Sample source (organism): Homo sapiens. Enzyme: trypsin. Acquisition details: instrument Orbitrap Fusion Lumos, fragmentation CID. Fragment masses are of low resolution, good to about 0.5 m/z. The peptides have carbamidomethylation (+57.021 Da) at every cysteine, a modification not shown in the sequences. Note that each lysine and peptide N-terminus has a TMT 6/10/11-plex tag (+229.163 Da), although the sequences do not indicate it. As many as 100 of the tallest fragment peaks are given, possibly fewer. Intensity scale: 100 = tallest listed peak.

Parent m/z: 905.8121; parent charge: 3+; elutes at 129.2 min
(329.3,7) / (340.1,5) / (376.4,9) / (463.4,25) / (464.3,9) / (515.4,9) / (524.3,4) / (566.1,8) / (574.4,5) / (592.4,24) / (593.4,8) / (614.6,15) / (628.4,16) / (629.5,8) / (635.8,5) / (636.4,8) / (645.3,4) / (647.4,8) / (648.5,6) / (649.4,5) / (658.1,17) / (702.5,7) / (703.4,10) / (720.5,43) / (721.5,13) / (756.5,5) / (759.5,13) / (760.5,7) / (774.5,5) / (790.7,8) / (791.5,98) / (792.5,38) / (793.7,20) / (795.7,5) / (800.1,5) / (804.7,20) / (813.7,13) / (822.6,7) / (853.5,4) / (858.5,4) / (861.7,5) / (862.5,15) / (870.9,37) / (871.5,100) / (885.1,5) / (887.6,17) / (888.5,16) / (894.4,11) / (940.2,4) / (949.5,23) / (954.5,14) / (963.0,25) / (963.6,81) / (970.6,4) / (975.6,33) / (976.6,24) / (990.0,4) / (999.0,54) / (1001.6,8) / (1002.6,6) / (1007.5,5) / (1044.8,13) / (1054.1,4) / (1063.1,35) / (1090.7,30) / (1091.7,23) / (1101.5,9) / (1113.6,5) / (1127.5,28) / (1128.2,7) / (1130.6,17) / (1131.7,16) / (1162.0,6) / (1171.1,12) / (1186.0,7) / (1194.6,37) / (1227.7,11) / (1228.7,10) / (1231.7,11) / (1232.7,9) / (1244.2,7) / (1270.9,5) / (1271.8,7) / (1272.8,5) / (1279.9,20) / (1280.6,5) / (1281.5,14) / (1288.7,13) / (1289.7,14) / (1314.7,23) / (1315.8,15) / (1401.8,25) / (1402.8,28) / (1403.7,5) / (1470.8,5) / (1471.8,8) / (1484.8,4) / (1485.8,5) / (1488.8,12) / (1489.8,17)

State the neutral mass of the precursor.
M = (m/z − 1.00728) × 3 = 2714.414 Da.

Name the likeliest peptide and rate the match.
VWIMQNETGISHDAIAQESK
Chance of being right: 0.99

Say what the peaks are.
m/z 329.3: b1
m/z 376.4: y1
m/z 463.4: y2
m/z 464.3: y2 M+1
m/z 515.4: b2
m/z 574.4: y3-H2O
m/z 592.4: y3
m/z 593.4: y3 M+1
m/z 614.6: y9++
m/z 628.4: b3
m/z 629.5: b3 M+1
m/z 658.1: y10++
m/z 702.5: y4-H2O
m/z 703.4: y4-NH3
m/z 720.5: y4
m/z 721.5: y4 M+1
m/z 759.5: b4
m/z 760.5: b4 M+1
m/z 774.5: y5-NH3
m/z 791.5: y5
m/z 792.5: y5 M+1
m/z 804.7: b12-H2O++
m/z 813.7: b12++
m/z 870.9: b13++
m/z 887.6: b5
m/z 963.0: b15++
m/z 975.6: y7
m/z 976.6: y7 M+1
m/z 999.0: b16++
m/z 1001.6: b6
m/z 1002.6: b6 M+1
m/z 1044.8: y17++
m/z 1090.7: y8
m/z 1091.7: y8 M+1
m/z 1101.5: y18++
m/z 1113.6: b7-NH3
m/z 1130.6: b7
m/z 1194.6: y19++
m/z 1227.7: y9
m/z 1228.7: y9 M+1
m/z 1231.7: b8
m/z 1232.7: b8 M+1
m/z 1288.7: b9
m/z 1314.7: y10
m/z 1315.8: y10 M+1
m/z 1401.8: b10
m/z 1470.8: b11-H2O
m/z 1471.8: b11-NH3
m/z 1484.8: y12
m/z 1488.8: b11

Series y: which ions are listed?
y1, y2, y3, y4, y5, y7, y8, y9, y10, y12, y17, y18 and y19.

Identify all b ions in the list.
b1, b2, b3, b4, b5, b6, b7, b8, b9, b10, b11, b12, b13, b15 and b16.

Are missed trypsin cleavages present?
There are none.